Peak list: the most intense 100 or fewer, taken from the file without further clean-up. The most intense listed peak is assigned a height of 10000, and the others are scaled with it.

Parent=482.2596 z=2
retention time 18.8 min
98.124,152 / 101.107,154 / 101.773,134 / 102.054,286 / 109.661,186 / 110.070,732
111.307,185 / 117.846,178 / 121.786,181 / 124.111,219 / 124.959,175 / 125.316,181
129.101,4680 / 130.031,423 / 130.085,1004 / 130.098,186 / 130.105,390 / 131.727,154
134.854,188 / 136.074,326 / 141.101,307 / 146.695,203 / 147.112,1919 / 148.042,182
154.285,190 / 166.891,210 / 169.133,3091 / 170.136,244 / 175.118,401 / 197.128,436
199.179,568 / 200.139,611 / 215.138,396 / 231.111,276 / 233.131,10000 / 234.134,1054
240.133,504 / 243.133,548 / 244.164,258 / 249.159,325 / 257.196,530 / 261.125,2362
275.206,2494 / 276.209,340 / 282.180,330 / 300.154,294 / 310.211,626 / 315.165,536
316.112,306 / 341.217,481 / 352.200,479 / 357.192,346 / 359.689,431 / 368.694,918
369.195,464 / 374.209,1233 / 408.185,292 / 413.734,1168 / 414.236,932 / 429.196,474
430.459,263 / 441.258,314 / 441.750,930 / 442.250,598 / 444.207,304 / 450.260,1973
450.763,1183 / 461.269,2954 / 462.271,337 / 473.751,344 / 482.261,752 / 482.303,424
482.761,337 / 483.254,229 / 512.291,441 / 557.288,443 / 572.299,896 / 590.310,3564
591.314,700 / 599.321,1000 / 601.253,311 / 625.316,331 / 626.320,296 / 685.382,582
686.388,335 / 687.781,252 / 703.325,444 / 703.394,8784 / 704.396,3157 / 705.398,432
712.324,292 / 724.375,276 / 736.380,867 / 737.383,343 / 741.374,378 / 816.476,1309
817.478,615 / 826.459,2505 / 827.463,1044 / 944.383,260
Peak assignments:
- imm(K), 101.11
- imm(E), 102.05
- y1-H2O, 129.10
- y1-NH3, 130.09
- y1, 147.11
- b2-CH4SO, 197.13
- LE-CO internal, 215.14
- a2, 233.13
- a2 M+1, 234.13
- LE internal, 243.13
- y2-H2O, 257.20
- b2, 261.13
- y2, 275.21
- y2 M+1, 276.21
- LEG internal, 300.15
- b3-CH4SO, 310.21
- GEK internal, 315.17
- EGE internal, 316.11
- y6²⁺, 352.20
- b3, 374.21
- LEGE internal, 429.20
- EGEK internal, 444.21
- precursor-CH4SO²⁺, 450.26
- precursor-CH4SO²⁺ M+1, 450.76
- y4, 461.27
- y4 M+1, 462.27
- precursor-NH3²⁺, 473.75
- precursor²⁺, 482.26
- precursor²⁺ M+1, 482.76
- y5-H2O, 572.30
- y5, 590.31
- y5 M+1, 591.31
- b6-CH4SO, 625.32
- y6-H2O, 685.38
- y6-H2O M+1, 686.39
- y6, 703.39
- y6 M+1, 704.40
- y6 M+2, 705.40
- y7, 816.48
- y7 M+1, 817.48
Peptide call: M(ox)ILEGEKK
Match confidence: almost certain
Alternative assignments: none in contention
Mods: oxidation on M1 | Elemental formula: C41H74N10O14S | Theoretical neutral mass: 962.5107 Da | Error: -6.2 ppm | Bond coverage: 6 of 7 | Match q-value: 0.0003

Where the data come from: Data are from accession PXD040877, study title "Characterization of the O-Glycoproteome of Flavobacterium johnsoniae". The sample material stems from Flavobacterium johnsoniae UW101. The peptides result from digestion with trypsin. The data come from Orbitrap Fusion Lumos.